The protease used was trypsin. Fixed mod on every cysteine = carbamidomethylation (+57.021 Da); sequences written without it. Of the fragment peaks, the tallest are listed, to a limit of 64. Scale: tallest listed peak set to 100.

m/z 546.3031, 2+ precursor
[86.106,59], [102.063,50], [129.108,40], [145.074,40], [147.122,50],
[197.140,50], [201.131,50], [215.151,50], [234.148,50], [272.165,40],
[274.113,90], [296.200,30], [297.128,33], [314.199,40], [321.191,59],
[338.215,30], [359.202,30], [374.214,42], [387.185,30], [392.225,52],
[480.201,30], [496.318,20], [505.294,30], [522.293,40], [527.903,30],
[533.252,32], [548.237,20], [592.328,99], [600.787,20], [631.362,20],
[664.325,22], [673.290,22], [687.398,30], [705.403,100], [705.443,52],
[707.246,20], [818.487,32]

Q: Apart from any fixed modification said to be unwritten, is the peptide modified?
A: None to report.

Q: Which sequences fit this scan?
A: SGEILSLASSK
Estimated probability: 0.99

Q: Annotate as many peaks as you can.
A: 234.148 = y2, 387.185 = b4, 505.294 = y5, 592.328 = y6, 687.398 = y7-H2O, 705.403 = y7, 818.487 = y8

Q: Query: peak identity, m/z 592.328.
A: The ion observed at m/z 592.328 is y6. It represents the last 6 residues (SLASSK), charge 1+.